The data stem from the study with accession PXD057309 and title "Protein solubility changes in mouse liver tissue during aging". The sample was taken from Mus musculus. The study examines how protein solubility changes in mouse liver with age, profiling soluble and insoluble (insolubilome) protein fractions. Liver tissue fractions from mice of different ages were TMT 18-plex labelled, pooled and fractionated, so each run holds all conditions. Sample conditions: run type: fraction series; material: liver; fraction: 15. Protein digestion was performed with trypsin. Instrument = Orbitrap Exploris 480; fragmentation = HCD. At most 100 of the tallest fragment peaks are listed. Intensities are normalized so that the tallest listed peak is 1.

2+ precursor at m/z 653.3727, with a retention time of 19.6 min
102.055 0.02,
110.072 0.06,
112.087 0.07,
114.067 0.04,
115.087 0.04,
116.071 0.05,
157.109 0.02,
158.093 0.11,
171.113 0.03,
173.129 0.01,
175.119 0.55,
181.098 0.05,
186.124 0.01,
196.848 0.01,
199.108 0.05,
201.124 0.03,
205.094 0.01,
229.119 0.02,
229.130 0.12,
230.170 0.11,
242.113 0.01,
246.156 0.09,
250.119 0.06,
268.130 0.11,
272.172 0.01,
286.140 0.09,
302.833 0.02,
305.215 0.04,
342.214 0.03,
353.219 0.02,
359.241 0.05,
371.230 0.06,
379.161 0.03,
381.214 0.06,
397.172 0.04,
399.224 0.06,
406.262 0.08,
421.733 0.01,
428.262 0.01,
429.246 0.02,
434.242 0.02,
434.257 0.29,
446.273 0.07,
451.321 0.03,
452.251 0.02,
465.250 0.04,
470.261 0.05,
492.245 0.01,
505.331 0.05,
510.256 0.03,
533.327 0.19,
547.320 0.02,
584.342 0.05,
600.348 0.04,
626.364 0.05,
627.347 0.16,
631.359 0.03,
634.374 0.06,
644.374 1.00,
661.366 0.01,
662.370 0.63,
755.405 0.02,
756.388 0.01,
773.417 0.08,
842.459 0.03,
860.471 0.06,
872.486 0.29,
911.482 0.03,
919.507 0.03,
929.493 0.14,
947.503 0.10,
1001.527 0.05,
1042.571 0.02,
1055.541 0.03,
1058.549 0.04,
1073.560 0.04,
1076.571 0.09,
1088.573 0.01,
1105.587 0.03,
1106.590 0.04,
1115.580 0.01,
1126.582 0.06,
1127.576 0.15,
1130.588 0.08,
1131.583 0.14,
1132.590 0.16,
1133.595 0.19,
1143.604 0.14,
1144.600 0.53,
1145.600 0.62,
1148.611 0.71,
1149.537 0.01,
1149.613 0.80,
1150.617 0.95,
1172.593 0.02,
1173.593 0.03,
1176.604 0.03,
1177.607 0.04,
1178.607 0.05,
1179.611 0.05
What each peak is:
102.055 imm E
112.087 imm R-NH3
157.109 y1-H2O
158.093 y1-NH3
175.119 y1
229.130 y2-NH3
246.156 y2
268.130 int PTS-H2O
286.140 int PTS
305.215 cleaved tag
342.214 y3-NH3
359.241 y3
399.224 int PTSI
406.262 a1
428.262 y4-H2O
429.246 y4-NH3
434.257 b1
446.273 y4
470.261 int PTSIA
505.331 a2
533.327 b2
547.320 y5
626.364 y6-H2O
627.347 y6-NH3
634.374 a3
644.374 y6
662.370 b3
755.405 y7-H2O
756.388 y7-NH3
773.417 y7
842.459 b5-H2O
860.471 b5
872.486 y8
919.507 a6
929.493 b6-H2O
947.503 b6
1042.571 b7-H2O
Best match: (+304.21)-EVEPTSIAR, firm, 99%
Mods: a TMTpro tag on the N-terminus
Molecular formula: C50[13C]7H97N13[15N]2O19
Monoisotopic mass: 1304.7261 Da
Error: +3.7 ppm
Intensity explained: 43%
Bonds covered: 8 of 8
Protein match: Protein AMBP (Ambp, Q07456)
Position in protein: 193-201
Taxon: Mus musculus
Observed mass: 1304.731 Da
Order taken from the database: none